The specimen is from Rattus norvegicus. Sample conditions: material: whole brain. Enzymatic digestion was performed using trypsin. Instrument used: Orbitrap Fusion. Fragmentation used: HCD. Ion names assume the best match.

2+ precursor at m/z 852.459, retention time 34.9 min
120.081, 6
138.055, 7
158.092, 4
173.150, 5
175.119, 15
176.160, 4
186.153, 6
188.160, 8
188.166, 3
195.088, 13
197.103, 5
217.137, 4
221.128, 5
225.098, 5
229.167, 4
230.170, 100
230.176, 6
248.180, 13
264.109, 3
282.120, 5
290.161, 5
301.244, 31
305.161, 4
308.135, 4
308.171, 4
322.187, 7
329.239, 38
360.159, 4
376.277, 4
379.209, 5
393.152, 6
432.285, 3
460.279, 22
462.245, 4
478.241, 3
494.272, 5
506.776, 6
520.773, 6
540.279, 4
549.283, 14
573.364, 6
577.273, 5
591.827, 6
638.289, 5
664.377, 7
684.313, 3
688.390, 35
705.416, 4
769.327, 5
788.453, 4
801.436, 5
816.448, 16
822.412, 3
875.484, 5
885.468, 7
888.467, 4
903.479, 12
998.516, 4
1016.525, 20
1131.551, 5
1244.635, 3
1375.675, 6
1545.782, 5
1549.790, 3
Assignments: y1 175.119, y2 322.187, y4 494.272, y6 664.377, y7 801.436, y8 888.467, y9 1016.525, y10 1131.551, y11 1244.635, y12 1375.675, b1 329.239, b2 460.279, b3 573.364, b4 688.390, b5 816.448, b6 903.479, b7++ 520.773, b8++ 549.283, y1-NH3 158.092, y2-NH3 305.161, y9-H2O 998.516, b6-H2O 885.468, b8-H2O++ 540.279, a1 301.244, a2 432.285, a5 788.453, a6 875.484, HG internal 195.088, SH-CO internal 197.103, SH internal 225.098, SHG-H2O internal 264.109, SHG internal 282.120, HGL internal 308.171, MLD internal 360.159, HGLA internal 379.209, imm(F) 120.081, intact tag 230.170
Best hit: (tmt)-VMLDQSHGLATFR
Match confidence: 0.99
Mods: a TMT 6/10/11-plex tag on the N-terminus; Formula: C72[13C]4H123N20[15N]O21S; Share of listed intensity explained: 77%; Bond coverage: 11 of 12